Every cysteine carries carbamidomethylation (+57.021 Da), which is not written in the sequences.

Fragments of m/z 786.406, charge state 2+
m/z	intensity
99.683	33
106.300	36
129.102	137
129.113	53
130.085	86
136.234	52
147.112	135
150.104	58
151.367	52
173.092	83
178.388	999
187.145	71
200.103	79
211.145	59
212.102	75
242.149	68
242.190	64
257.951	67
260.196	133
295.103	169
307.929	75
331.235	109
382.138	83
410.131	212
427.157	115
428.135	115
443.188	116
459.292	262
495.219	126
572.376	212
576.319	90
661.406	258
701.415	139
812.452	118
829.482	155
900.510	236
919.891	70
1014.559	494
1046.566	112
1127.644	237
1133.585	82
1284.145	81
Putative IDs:
  DGNGTINAQELGAALK, probability 99%
Modified residues: none
Elemental formula: C65H110N20O25
Matched intensity: 49%
Bond coverage: 10 of 15
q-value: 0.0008
Specificity: one end was not made by the enzyme
Interpreted peaks: {"y1": 147.11, "y2": 260.20, "y3": 331.24, "y5": 459.29, "y6": 572.38, "y7": 701.42, "y8": 829.48, "y9": 900.51, "y10": 1014.56, "y11": 1127.64, "y1-H2O": 129.10, "y1-NH3": 130.09, "y8-NH3": 812.45, "b5-H2O": 427.16, "b5-NH3": 428.14, "AQ internal": 200.10, "LGA internal": 242.15, "NAQE internal": 443.19}

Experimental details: Species: Homo sapiens. Experimental condition: material: facial skin (microdermabrasion sample). Proteolysis: trypsin. Acquisition details: instrument Orbitrap Fusion Lumos, fragmentation HCD.